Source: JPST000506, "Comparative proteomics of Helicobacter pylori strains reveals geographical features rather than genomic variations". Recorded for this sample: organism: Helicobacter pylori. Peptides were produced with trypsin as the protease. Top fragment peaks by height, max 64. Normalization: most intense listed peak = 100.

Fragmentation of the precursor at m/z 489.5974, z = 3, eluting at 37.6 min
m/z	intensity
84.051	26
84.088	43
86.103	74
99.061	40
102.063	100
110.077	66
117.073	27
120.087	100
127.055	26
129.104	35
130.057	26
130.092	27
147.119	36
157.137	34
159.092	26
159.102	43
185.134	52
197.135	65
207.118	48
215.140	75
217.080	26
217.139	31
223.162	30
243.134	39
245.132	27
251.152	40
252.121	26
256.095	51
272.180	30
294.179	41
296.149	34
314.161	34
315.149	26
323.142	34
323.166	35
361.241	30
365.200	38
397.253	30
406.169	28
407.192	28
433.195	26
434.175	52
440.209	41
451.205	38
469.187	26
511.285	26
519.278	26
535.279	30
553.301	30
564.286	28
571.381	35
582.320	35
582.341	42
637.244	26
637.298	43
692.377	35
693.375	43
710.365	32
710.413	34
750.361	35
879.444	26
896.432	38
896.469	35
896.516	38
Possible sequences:
- GSELALWQANHIK (fairly high, 90%)
Chemical formula: C66H103N19O19; Monoisotopic mass: 1465.7678 Da; Precursor mass error: +1.8 ppm; Matched intensity: 18%; Cleavages seen: 5 of 12; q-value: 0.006; Protein: Porphobilinogen deaminase (hemC, P56140); Measured neutral mass: 1465.770 Da
Fragment matches: y3 397.253 | y4 511.285 | y5 582.341 | y6 710.413 | y7 896.469 | y1-H2O 129.104 | y6-NH3 693.375 | y7-NH3 879.444 | b2-H2O 127.055 | b3-H2O 256.095 | b5-H2O 440.209 | b6-H2O 553.301 | imm W 159.092